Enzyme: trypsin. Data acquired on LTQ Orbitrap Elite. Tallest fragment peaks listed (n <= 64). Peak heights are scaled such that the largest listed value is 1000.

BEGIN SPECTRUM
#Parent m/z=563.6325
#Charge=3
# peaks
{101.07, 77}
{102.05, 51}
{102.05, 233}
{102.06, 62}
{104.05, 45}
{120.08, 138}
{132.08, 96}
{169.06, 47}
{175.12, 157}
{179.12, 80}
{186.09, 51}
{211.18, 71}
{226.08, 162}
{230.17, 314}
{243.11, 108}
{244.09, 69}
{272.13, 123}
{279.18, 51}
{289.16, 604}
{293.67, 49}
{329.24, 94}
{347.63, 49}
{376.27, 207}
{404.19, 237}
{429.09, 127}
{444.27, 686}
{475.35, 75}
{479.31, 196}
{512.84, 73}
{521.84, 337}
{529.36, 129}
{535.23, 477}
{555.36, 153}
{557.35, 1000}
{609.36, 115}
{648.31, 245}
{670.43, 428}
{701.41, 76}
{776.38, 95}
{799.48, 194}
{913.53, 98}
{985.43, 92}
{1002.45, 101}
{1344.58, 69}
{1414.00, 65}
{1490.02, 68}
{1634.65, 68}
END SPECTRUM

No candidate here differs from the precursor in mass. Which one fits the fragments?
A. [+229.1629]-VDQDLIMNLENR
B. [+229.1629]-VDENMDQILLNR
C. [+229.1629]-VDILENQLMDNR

Answer: C ([+229.1629]-VDILENQLMDNR). Matching the b and y ions to the spectrum gives 6 for A, 4 for B and 11 for C.

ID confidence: near certain, 99%
Matched peaks:
  101.07 imm Q
  102.05 imm E
  104.05 imm M
  175.12 y1
  226.08 int EN-H2O
  230.17 whole tag
  243.11 int NQ
  244.09 int EN
  272.13 y2-NH3
  289.16 y2
  329.24 b1
  404.19 y3
  444.27 b2
  529.36 a3
  535.23 y4
  557.35 b3
  648.31 y5
  670.43 b4
  776.38 y6
  799.48 b5